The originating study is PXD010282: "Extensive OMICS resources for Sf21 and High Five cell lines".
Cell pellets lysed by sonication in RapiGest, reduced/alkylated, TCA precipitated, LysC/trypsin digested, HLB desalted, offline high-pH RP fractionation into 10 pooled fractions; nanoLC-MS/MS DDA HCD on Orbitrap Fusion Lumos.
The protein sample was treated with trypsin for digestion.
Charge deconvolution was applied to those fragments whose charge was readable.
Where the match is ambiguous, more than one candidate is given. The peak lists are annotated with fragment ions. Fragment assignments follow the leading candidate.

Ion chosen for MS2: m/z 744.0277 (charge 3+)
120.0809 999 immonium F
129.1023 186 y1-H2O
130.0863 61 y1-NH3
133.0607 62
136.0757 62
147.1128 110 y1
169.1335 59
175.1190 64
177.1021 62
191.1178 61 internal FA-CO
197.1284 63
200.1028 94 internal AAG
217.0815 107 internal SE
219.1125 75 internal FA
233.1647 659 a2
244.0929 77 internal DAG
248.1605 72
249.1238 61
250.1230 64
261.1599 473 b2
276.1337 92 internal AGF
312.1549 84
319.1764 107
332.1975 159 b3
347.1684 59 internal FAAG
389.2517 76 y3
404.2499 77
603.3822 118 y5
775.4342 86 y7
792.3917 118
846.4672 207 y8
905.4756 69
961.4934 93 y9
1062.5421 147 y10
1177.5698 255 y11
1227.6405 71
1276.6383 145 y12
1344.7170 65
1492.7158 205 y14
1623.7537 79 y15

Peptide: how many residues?
Number of residues: 21.

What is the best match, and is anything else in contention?
LFAAGFMSEVDTDAGDTLNKK, 99%

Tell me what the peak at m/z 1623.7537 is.
m/z 1623.7537 is y15: the last 15 residues (MSEVDTDAGDTLNKK), charge 1+.